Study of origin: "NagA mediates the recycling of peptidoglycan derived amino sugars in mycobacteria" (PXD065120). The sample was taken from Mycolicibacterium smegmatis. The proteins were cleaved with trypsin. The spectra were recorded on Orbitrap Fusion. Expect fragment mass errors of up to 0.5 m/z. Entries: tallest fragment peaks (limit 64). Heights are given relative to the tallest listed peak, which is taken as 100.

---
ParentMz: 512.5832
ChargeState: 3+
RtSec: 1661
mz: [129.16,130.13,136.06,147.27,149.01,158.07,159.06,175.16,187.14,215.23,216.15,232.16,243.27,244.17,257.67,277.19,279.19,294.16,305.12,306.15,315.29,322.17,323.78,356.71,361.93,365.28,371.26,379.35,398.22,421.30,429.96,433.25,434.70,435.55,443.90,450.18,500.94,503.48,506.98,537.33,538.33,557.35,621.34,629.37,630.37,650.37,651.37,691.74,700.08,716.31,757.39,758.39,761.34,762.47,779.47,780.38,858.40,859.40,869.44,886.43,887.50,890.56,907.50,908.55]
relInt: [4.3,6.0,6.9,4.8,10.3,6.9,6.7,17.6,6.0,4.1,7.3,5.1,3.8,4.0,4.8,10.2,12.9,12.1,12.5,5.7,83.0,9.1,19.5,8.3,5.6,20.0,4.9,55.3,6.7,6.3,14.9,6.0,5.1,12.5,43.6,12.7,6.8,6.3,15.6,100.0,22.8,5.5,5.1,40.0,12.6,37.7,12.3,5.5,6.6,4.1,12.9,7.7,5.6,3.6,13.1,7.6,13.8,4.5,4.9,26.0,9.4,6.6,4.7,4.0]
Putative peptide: HRYGDQEISQFR
Certainty: 99%
Could also be: none in contention
Modifications: none
Theoretical neutral mass: 1534.7277 Da
Matched intensity: 70%
Cleavages seen: 10 of 11
From protein: Acetyl-CoA acetyltransferase (MSMEG_6008, A0R4Z5)
Position in protein: 148-159
Protein's organism: Mycolicibacterium smegmatis
Ions assigned: 537.33 -> y4; 315.29 -> b5++; 379.35 -> b6++; 443.90 -> b7++; 629.37 -> b5; 650.37 -> y5; 886.43 -> b7; 538.33 -> y4 M+1; 175.16 -> y1; 506.98 -> precursor-H2O+++; 779.47 -> y6; 757.39 -> b6; 450.18 -> y3; 630.37 -> b5 M+1; 305.12 -> y2-NH3; 651.37 -> y5 M+1; 294.16 -> b2; 277.19 -> b2-NH3; 887.50 -> b7 M+1; 322.17 -> y2; 758.39 -> b6 M+1; 780.38 -> y6 M+1; 136.06 -> imm. Y; 700.08 -> y11++; 433.25 -> y3-NH3; 869.44 -> b7-NH3; 257.67 -> b4++; 907.50 -> y7